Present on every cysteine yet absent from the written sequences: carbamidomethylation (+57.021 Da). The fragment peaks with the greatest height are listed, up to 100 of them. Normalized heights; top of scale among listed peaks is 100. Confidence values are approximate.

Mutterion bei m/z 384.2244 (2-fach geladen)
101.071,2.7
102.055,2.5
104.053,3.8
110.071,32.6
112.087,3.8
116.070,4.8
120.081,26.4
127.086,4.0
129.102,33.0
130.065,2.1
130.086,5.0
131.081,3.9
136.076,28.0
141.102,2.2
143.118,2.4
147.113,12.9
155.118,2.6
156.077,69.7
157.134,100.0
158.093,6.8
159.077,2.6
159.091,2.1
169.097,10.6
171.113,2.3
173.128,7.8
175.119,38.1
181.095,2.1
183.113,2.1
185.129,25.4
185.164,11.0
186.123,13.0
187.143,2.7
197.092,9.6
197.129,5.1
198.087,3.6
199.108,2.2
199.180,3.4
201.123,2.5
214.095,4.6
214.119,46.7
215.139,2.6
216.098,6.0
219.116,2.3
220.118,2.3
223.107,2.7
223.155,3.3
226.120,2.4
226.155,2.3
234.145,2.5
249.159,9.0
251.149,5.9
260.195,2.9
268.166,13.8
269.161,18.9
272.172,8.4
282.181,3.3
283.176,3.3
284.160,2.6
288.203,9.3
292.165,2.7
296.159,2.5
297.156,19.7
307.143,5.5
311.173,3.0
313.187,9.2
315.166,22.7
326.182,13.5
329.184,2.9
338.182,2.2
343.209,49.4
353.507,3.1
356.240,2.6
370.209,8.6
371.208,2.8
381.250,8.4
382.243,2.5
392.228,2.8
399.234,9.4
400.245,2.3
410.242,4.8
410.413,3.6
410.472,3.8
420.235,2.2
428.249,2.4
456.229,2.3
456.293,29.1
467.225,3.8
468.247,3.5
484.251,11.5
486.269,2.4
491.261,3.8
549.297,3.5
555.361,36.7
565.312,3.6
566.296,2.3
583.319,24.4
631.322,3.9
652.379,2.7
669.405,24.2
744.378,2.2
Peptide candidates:
1. ALPVDPR | high
PTMs: none
Elemental formula: C34H58N10O10
Precursor error: +0.7 ppm
Share of listed intensity explained: 23%
Cleavages seen: 5 of 6
Residues the ladder does not order: A1-L2
Peaks accounted for: imm R-NH3 at 112.087 | a2 at 157.134 | y1-NH3 at 158.093 | y1 at 175.119 | b2 at 185.129 | y2 at 272.172 | b3 at 282.181 | y5++ at 292.165 | b4 at 381.250 | y4 at 486.269 | y5-H2O at 565.312 | y5-NH3 at 566.296 | y5 at 583.319

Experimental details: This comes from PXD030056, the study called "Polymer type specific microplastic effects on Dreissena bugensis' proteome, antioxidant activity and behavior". Species: Dreissena rostriformis bugensis. Sample details: material: digestive gland. enzyme=trypsin. Run on Q Exactive HF-X.